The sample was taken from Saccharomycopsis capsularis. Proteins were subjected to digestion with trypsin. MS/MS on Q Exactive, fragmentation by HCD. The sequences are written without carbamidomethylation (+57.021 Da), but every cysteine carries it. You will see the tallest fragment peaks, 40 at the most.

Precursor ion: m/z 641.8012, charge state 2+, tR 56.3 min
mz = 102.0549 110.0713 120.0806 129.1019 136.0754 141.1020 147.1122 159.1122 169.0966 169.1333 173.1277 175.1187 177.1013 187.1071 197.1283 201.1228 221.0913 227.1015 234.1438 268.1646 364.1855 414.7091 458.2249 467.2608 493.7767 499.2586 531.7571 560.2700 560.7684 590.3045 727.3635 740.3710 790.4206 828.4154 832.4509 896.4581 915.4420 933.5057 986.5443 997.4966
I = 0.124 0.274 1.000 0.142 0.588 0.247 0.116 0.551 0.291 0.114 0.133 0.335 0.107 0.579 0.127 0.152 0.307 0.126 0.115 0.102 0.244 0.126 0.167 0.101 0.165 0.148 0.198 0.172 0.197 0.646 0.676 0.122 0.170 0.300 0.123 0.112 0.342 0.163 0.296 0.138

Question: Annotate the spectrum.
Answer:
110.0713  imm H
120.0806  imm F
136.0754  imm Y
175.1187  y(1)
221.0913  b(2)
364.1855  y(6)(2+)
414.7091  y(7)(2+)
458.2249  y(8)(2+)
531.7571  y(9)(2+)
560.2700  y(10)(2+)
560.7684  y(10)(2+) M+1
590.3045  y(5)
727.3635  y(6)
828.4154  y(7)
915.4420  y(8)

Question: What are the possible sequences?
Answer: YGFSTHGNLMR (very high, 99%)

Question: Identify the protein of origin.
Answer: Alpha-mannosidase (DASC09_052720, A0AAV5QSU6, Saccharomycopsis crataegensis), residues 985 to 995.

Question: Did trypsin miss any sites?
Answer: No, none.

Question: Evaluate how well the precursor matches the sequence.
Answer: Compared with the calculated m/z (641.8035), the error amounts to -3.6 ppm.